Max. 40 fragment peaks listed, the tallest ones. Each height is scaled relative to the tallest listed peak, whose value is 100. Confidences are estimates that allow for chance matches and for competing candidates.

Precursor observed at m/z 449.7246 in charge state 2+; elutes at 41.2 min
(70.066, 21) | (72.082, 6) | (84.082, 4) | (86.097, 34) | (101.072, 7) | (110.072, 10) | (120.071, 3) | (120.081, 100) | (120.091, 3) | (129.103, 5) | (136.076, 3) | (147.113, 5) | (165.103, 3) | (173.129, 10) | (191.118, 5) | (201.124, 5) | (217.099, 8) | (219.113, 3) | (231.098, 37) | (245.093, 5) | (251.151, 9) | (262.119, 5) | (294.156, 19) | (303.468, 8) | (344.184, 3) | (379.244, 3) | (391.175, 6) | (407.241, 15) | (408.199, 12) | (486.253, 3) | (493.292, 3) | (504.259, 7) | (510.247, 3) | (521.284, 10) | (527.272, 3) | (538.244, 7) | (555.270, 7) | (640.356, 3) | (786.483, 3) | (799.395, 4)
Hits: no reliable match

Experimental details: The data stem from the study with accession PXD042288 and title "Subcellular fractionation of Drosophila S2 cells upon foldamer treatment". Organism(s): Drosophila melanogaster. Conditions of this sample: material: cultured cells; medium: Schneider's Drosophila medium; time: 48 h. For digestion, trypsin was used. Setup: Q Exactive HF, HCD.